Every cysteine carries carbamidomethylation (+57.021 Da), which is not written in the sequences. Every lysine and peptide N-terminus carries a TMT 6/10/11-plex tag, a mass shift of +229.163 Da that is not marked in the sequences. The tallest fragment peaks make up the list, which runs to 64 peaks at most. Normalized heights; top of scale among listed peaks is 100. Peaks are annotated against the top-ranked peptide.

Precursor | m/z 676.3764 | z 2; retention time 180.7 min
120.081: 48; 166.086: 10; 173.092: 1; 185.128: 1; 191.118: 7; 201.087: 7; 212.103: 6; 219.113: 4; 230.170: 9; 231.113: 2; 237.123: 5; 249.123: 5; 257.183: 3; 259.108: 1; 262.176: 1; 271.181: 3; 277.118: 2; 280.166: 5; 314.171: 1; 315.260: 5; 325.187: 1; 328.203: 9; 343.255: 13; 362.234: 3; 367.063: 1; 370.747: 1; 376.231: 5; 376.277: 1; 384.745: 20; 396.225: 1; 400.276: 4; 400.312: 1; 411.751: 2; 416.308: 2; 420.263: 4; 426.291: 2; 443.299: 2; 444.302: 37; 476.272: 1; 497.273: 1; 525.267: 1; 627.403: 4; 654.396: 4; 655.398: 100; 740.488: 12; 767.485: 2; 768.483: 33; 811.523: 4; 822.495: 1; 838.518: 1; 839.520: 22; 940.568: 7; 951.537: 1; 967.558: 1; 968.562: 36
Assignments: imm(F) (120.081) | y1 (166.086) | AE-CO internal (173.092) | LA internal (185.128) | AE internal (201.087) | PN internal (212.103) | y2-H2O (219.113) | cleaved tag (230.170) | y2 (237.123) | EF-CO internal (249.123) | EF-H2O internal (259.108) | EF internal (277.118) | LAE internal (314.171) | a1 (315.260) | PNL internal (325.187) | b1 (343.255) | PNLA internal (396.225) | a2 (416.308) | b2-H2O (426.291) | b2 (444.302) | PNLAE internal (525.267) | a4 (627.403) | b4 (655.398) | a5 (740.488) | b5 (768.483) | a6 (811.523) | b6-NH3 (822.495) | b6 (839.520) | a7 (940.568) | b7-NH3 (951.537) | b7 (968.562)
Best hit: ITPNLAEFAF
Probability: 99%
Runners-up: none found
Modified residues: only the fixed ones | Theoretical neutral mass: 1350.7386 Da | Precursor error: -0.3 ppm | Backbone bonds with an ion: 8 of 9 | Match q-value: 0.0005 | From protein: Alpha-1-antitrypsin (SERPINA1, P01009) | Residues: 50-59 | Order not fixed by the main ion series: P3-N4

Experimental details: Organism of origin: Homo sapiens. enzyme=trypsin. The spectra come from Q Exactive, and fragmentation was by HCD.